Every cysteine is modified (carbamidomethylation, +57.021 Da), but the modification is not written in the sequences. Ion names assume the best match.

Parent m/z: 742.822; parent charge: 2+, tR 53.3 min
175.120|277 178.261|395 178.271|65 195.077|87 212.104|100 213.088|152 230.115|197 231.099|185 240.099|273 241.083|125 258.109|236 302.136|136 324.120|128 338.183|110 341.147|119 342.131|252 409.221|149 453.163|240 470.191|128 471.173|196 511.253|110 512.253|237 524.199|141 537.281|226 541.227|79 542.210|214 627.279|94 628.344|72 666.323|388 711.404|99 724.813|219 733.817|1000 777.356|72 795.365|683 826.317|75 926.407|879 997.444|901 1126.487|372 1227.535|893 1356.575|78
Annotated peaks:
mz,ion
175.120,y1
338.183,y2
409.221,y3
537.281,y4
666.323,y5
795.365,y6
926.407,y7
997.444,y8
1126.487,y9
1227.535,y10
1356.575,y11
258.109,b2
777.356,y6-H2O
240.099,b2-H2O
241.083,b2-NH3
341.147,b3-H2O
342.131,b3-NH3
470.191,b4-H2O
471.173,b4-NH3
541.227,b5-H2O
542.210,b5-NH3
230.115,a2
733.817,prec-H2O(2+)
213.088,int(ET-H2O)
231.099,int(ET)
302.136,int(TEA)
Top candidate: QETEAMEEQAYR (0.99)
Modified residues: none
Calculated monoisotopic mass: 1483.6249 Da
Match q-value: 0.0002
Protein's organism: Rhizobium etli
Observed mass: 1483.629 Da
Order taken from the database: none

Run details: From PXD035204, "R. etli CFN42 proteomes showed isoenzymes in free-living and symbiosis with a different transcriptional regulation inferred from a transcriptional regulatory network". The sample was sourced from Rhizobium etli CFN 42. The sample: strain: CFN42; material: bacteroids from root nodules; setting: symbiosis with Phaseolus vulgaris; time: 18 days post-inoculation. Digestion: trypsin. Instrument: LTQ (fragmentation by HCD).